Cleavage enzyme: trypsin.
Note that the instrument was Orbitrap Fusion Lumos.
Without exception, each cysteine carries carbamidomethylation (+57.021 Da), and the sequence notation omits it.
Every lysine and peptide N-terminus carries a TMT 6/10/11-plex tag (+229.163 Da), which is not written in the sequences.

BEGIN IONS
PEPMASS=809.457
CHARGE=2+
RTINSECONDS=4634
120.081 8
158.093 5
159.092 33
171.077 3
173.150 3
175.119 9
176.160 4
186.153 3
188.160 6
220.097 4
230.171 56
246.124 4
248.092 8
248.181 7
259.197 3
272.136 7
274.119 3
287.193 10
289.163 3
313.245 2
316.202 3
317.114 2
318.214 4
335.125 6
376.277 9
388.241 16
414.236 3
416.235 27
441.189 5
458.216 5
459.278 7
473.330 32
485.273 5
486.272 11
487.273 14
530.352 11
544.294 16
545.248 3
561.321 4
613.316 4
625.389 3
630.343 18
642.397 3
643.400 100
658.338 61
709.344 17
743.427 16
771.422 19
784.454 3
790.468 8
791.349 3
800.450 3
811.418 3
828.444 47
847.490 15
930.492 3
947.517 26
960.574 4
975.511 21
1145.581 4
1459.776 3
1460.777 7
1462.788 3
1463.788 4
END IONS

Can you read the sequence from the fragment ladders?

Taking the precursor at m/z 809.457 with its charge of 2+, we get a neutral mass of 1616.899 Da.

y ladder, starting at 19.018 for water plus a proton, read from the C-terminus:
y1 376.277: +357.259 = K(+229.16)
y2 473.330: +97.053 = P
y3 530.352: +57.022 = G
y4 643.400: +113.048 = P(+15.99)
y5 790.468: +147.068 = F
y6 847.490: +57.022 = G
y7 960.574: +113.084 = L/I
Whole peptide (MH+) minus the last y ion: 657.33 = a gap that this step does not resolve

Stepping through the b ions from the N-terminus, beginning from a proton (1.007):
b1 287.193: +286.186 = G with the terminal +229.16
b2 416.235: +129.042 = E
b3 487.273: +71.038 = A
b4 544.294: +57.021 = G
b5 658.338: +114.044 = N
b6 771.422: +113.084 = L/I
b7 828.444: +57.022 = G
b8 975.511: +147.067 = F
b(n) 1145.581: +170.070 = a gap that this step does not resolve
How far from the last b ion to MH+ minus water? 454.32 = a gap, perhaps K(+229.16) + P

Matched peptide: GEAGNIGFP[Oxidation]GPK. Calculated mass: 1616.893 Da. Telling L from I takes more than these masses.

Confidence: 90%
Fragment matches:
ion	m/z
imm F	120.081
int P[Oxidation]G	171.077
cleaved tag	230.171
a1	259.197
b1	287.193
y1	376.277
a2	388.241
b2	416.235
a3	459.278
y2	473.330
b3	487.273
y3	530.352
b4	544.294
y4-H2O	625.389
a5	630.343
y4	643.400
b5	658.338
a6	743.427
b6	771.422
y5	790.468
prec-H2O 2+	800.450
b7-NH3	811.418
b7	828.444
y6	847.490
a8	947.517
y7	960.574
b8	975.511
b10	1145.581